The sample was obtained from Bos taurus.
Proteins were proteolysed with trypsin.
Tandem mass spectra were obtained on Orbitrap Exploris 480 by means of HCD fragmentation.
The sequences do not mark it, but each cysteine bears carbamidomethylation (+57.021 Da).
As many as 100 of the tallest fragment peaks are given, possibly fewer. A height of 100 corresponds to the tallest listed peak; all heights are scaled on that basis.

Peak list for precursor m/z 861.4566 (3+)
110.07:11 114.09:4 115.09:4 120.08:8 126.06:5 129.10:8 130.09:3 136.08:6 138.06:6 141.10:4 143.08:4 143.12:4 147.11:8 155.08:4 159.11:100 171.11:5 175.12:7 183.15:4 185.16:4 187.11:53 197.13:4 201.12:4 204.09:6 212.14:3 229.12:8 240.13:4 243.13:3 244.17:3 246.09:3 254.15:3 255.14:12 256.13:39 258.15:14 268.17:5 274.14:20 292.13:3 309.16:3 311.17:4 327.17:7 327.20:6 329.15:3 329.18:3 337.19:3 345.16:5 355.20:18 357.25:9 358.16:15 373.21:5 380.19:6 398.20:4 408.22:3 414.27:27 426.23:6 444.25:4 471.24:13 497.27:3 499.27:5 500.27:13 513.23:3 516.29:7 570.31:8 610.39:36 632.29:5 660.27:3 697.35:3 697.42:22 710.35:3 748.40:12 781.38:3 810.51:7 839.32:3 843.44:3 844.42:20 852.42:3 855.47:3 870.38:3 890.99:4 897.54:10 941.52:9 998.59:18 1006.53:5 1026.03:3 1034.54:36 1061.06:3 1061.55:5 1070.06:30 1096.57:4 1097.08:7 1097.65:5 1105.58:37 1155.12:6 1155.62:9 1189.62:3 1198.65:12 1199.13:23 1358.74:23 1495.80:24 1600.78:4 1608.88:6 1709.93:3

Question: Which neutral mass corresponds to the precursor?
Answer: Result 2581.348 Da; calc: (m/z − 1.00728) × 3.

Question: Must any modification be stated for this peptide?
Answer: No reportable modification.

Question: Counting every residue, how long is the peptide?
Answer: 26 residues in total.

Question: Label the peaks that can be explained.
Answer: 147.11 = y1 +K; 357.25 = y3 +PI; 414.27 = y4 +G; 610.39 = y6 +PV; 697.42 = y7 +S; 810.51 = y8 +L; 897.54 = y9 +S; 998.59 = y10 +T; 1097.65 = y11 +V; 1358.74 = y13 +CT; 1495.80 = y14 +H; 748.40 = y14++; 1608.88 = y15 +L; 1709.93 = y16 +T; 855.47 = y16++; 890.99 = y17++ +A; 941.52 = y18++ +T; 1034.54 = y20++ +GE; 1070.06 = y21++ +A; 1105.58 = y22++ +A; 1155.12 = y23++ +V; 187.11 = b2 +SV; 274.14 = b3 +S; 373.21 = b4 +V; 444.25 = b5 +A; 129.10 = y1-H2O; 130.09 = y1-NH3; 1026.03 = y20-NH3++; 1061.06 = y21-H2O++; 1061.55 = y21-NH3++; 1096.57 = y22-H2O++; 1189.62 = y24-H2O++; 256.13 = b3-H2O; 355.20 = b4-H2O; 426.23 = b5-H2O; 497.27 = b6-H2O; 159.11 = a2; 115.09 = AA-CO internal; 143.08 = AA internal; 143.12 = VA-CO internal; 155.08 = GP internal; 171.11 = VA internal; 197.13 = PV internal; 201.12 = TV internal; 240.13 = SVA-H2O internal; 254.15 = PVG internal; 258.15 = SVA internal; 268.17 = GPI internal; 329.15 = AAGE internal; 329.18 = SVAA internal; 110.07 = H immonium; 1097.08 = y22-H2O++ isotope; 1155.62 = y23++ isotope

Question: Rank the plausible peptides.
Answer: SVSVAAGETATLHCTVTSLSPVGPIK
Assignment confidence: 99%

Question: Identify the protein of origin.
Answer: Tyrosine-protein phosphatase non-receptor type substrate 1 (SIRPA, O46631), residues 42 to 67.

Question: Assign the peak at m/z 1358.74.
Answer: m/z 1358.74, ion y13, the last 13 residues (CTVTSLSPVGPIK), charge 1+.

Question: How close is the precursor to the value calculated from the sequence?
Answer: Error in ppm: +2.3 (calculated m/z 861.4547).

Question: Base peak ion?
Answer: The signal at m/z 159.11 is annotated a2: the first 2 residues (SV), charge 1+, minus CO.